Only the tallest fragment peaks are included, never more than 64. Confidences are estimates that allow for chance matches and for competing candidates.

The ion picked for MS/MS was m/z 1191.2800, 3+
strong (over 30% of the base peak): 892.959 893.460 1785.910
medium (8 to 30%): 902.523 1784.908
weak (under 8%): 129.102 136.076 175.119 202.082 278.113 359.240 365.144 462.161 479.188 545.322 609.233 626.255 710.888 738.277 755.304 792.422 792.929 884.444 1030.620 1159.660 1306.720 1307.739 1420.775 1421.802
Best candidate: (ac)-HRKKNLQYYDISAKSNYNFEKPFLWLAR - highly likely, 90%
Modifications: acetylation on the N-terminus | Formula: C167H247N45O43 | Theoretical neutral mass: 3570.8524 Da | Error: -9.6 ppm | Intensity explained: 95% | Backbone bonds with an ion: 10 of 27 | Source protein: GTP-binding nuclear protein Ran (RAN, P62826) | Residues: 139-166 | Protein's organism: Homo sapiens | Measured neutral mass: 3570.818 Da | Residues whose order the peaks leave open: H1-K14, S15-N16, P22-L24, L26-A27
Peak annotations: 136.076 (Imm-Y), 175.119 (y1), 202.082 (int(SN)), 278.113 (int(NY)), 359.240 (y3), 365.144 (int(SNY)), 479.188 (int(SNYN)), 545.322 (y4), 710.888 (y11++), 792.422 (y12++), 792.929 (y12++ iso1), 884.444 (y14-NH3++), 892.959 (y14++), 893.460 (y14++ iso1), 902.523 (y7), 1030.620 (y8), 1159.660 (y9), 1306.720 (y10), 1420.775 (y11), 1784.908 (y14), 1785.910 (y14 iso1)

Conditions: Organism(s): Homo sapiens. Fragmented by HCD.